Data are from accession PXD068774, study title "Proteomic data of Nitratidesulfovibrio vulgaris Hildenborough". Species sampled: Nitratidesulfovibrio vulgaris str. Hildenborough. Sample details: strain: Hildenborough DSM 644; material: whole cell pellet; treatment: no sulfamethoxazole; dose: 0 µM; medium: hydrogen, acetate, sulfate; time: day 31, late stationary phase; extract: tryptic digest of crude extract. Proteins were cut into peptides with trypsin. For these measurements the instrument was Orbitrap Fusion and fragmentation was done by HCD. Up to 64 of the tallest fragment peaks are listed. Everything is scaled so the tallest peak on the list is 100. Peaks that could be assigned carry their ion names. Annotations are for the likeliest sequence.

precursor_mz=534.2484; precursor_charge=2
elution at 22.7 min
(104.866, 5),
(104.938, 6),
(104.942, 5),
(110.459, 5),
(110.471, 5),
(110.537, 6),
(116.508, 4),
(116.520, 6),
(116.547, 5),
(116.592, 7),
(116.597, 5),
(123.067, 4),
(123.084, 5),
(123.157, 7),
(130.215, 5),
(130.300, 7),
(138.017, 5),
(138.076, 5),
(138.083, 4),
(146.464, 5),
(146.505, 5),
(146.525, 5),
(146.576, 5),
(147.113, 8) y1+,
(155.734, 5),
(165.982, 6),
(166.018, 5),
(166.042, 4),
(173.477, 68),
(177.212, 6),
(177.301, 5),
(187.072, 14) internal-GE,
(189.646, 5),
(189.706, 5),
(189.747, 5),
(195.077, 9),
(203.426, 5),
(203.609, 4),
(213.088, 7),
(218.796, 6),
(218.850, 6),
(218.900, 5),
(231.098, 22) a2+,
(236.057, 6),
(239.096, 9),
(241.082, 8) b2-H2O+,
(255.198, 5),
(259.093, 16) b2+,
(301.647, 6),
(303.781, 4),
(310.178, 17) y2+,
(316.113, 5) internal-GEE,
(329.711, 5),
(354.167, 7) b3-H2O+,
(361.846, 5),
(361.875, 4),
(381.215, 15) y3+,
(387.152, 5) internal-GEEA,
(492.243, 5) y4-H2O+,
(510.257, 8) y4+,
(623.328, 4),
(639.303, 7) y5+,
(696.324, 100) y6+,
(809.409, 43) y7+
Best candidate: EELGEEAYK
Conf.: confident, 99%
Chemical formula: C46H70N10O19; Theoretical neutral mass: 1066.4819 Da; Precursor error: +0.4 ppm; Matched intensity: 46%; Bond coverage: 7 of 8; Protein: Lysine--tRNA ligase (lysS, Q729H5); Position in protein: 99-107; Order not shown by the fragments: none